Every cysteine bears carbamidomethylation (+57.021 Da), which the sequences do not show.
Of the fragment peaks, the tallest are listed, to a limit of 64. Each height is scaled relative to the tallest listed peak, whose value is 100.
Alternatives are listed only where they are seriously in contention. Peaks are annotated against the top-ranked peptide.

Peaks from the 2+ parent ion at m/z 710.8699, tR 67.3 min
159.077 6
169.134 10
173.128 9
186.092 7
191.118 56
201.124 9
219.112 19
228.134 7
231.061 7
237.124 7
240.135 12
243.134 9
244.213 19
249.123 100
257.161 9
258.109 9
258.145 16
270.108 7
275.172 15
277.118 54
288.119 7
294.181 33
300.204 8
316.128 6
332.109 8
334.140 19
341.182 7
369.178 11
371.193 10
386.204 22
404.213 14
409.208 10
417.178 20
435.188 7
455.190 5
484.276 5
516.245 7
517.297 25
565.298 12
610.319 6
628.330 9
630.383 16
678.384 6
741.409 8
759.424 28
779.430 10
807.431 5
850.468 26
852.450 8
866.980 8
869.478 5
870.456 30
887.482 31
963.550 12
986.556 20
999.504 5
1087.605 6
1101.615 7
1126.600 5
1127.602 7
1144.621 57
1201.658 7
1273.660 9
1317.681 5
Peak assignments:
159.077	int GT
173.128	int TV-CO
201.124	int TV
228.134	int VQ
243.134	int EL
249.123	a_2+
257.161	y_2-H2O+
258.109	int QE
258.145	y_2-NH3+
270.108	int EGT-H2O
275.172	y_2+
277.118	b_2+
288.119	int EGT
316.128	b_3-H2O+
334.140	b_3+
371.193	int QEL
386.204	y_3-H2O+
404.213	y_3+
417.178	b_4-H2O+
435.188	b_4+
484.276	int QELL
516.245	b_5-H2O+
517.297	y_4+
628.330	y_11-H2O++
630.383	y_5+
741.409	y_6-H2O+
759.424	y_6+
869.478	y_7-H2O+
870.456	y_7-NH3+
887.482	y_7+
986.556	y_8+
1087.605	y_9+
1126.600	y_10-H2O+
1127.602	y_10-NH3+
1144.621	y_10+
1273.660	y_11+
Shortlist:
1. FEGTVQELLEQK, almost certain
Monoisotopic mass: 1419.7246 Da; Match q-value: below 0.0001
Probably co-isolated: FADDTYTDTHIATIGVDFK, charge 3, m/z 710.67; its peaks: b_2+ 219.112, y_2+ 294.181, y_3+ 409.208, y_5+ 565.298, y_6+ 678.384, y_7+ 779.430, y_8+ 850.468, y_9+ 963.550, y_11+ 1201.658

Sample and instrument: The origin of the sample is Entamoeba histolytica HM-1:IMSS. Proteins were proteolysed with trypsin. The measurements were made on Orbitrap Fusion Lumos.